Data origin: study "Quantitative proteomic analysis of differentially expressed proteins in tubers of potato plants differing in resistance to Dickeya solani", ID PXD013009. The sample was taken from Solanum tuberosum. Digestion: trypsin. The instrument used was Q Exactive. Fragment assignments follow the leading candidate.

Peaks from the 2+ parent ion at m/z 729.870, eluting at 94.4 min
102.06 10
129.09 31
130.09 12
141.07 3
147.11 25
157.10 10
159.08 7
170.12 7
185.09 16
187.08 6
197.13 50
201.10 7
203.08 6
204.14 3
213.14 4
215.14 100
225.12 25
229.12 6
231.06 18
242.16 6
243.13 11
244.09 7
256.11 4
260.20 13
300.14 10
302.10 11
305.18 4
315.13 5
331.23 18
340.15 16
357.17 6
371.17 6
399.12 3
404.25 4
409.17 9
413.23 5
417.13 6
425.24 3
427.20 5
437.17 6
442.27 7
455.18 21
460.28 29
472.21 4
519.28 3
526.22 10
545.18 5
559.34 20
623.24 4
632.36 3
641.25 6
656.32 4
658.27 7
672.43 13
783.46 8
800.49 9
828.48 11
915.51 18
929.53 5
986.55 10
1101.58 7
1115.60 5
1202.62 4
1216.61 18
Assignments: y1 +K (147.11), y2 +L (260.20), y3 +A (331.23), y4 +E (460.28), y5 +V (559.34), y6 +L (672.43), y7 +Q (800.49), y8 +D (915.51), y9 +A (986.55), y10 +D (1101.58), y11 +D (1216.61), y1-NH3 (130.09), y4-H2O (442.27), y7-NH3 (783.46), b2-H2O (225.12), b3-H2O (340.15), b4-H2O (455.18), a1 (102.06), a2 (215.14), ID internal (229.12), DD internal (231.06), DQ internal (244.09), DDA internal (302.10), ADQ internal (315.13), DDAD internal (417.13)
Rank 1: EIDDADQLVEALK (firm, 99%)
Mods: none
Chemical formula: C62H103N15O25
Intensity explained: 59%